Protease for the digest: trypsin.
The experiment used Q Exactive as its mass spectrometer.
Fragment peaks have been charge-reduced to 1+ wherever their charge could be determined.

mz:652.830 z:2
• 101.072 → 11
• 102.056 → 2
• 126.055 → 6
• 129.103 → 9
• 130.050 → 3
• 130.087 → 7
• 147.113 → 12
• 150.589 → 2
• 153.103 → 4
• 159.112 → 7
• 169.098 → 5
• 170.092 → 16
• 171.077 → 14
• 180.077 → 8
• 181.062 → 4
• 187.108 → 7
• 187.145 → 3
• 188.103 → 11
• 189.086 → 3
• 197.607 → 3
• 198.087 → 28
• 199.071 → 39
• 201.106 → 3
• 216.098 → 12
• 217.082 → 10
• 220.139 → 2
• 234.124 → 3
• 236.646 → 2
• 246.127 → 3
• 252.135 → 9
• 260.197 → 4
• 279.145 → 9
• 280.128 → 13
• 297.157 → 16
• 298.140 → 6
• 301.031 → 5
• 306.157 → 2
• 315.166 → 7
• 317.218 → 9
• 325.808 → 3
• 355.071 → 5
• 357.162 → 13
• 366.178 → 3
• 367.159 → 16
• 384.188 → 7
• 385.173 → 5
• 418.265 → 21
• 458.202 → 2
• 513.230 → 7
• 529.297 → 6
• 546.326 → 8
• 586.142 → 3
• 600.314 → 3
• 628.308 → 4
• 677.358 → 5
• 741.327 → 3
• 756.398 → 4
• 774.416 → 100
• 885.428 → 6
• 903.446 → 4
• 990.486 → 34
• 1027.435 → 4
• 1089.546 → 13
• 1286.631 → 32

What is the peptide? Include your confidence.
  QSVSEPMQTGLK (99%)

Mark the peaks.
- y1, 147.113
- y2, 260.197
- y3, 317.218
- y4, 418.265
- y5, 546.326
- y6, 677.358
- y7, 774.416
- y8, 903.446
- y9, 990.486
- y10, 1089.546
- b2, 216.098
- b3, 315.166
- y1-H2O, 129.103
- y1-NH3, 130.087
- y5-NH3, 529.297
- y7-H2O, 756.398
- b2-H2O, 198.087
- b2-NH3, 199.071
- b3-H2O, 297.157
- b3-NH3, 298.140
- b4-H2O, 384.188
- b4-NH3, 385.173
- b5-H2O, 513.230
- b7-H2O, 741.327
- b10-H2O, 1027.435
- a1, 101.072
- a2, 188.103
- internal-SV-CO, 159.112
- internal-SV-H2O, 169.098
- internal-SV, 187.108
- internal-SE-CO, 189.086
- internal-SE, 217.082
- internal-PMQTGL, 628.308
- Imm-E, 102.056

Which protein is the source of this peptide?
ATP synthase subunit alpha (DASC09_000490, A0AAV5QDC8, Saccharomycopsis crataegensis), residues 180 to 191.

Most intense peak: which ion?
The peak at m/z 774.416 is assigned to y7, which represents the last 7 residues (PMQTGLK), charge 1+.

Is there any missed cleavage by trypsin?
The peptide contains none.

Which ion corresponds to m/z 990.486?
m/z: 990.486 | Ion: y9 | Description: the last 9 residues (SEPMQTGLK), charge 1+